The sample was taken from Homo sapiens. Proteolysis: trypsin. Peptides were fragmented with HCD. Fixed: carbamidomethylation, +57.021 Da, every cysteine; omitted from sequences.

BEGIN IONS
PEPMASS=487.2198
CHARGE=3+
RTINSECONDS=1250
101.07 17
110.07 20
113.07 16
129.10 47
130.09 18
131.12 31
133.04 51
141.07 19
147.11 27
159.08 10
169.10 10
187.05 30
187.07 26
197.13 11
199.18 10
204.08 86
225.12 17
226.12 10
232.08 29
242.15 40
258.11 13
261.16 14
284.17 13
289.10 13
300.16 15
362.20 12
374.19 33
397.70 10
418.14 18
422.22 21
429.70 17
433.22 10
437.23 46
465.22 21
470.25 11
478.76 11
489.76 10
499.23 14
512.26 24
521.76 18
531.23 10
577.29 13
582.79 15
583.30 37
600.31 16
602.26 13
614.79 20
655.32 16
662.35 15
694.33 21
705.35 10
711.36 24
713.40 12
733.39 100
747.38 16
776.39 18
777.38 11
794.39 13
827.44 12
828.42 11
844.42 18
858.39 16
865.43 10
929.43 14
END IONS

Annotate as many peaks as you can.
147.11,y1 +K
284.17,y2 +H
512.26,y4 +NN
583.30,y5 +A
711.36,y6 +Q
858.39,y7 +M[Oxidation]
429.70,y7^2+
929.43,y8 +A
465.22,y8^2+
521.76,y9^2+ +I
614.79,y11^2+ +GE
232.08,b2 +CA
289.10,b3 +G
418.14,b4 +E
531.23,b5 +I
602.26,b6 +A
129.10,y1-H2O
130.09,y1-NH3
694.33,y6-NH3
794.39,y7-CH4SO
397.70,y7-CH4SO^2+
865.43,y8-CH4SO
433.22,y8-CH4SO^2+
489.76,y9-CH4SO^2+
582.79,y11-CH4SO^2+
133.04,a1
204.08,a2
258.11,AGE internal
300.16,GEI internal
101.07,imm(Q)
110.07,imm(H)

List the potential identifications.
CAGEIAM[Oxidation]QANNHK, almost certain

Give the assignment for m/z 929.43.
What appears at m/z 929.43 is y8, namely the last 8 residues (AMQANNHK), charge 1+.

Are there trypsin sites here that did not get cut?
The peptide contains none.

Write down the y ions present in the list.
y1, y2, y4, y5, y6, y7, y8, y9 and y11.

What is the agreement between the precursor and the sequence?
We calculate m/z 487.2187, so the error is +2.2 ppm.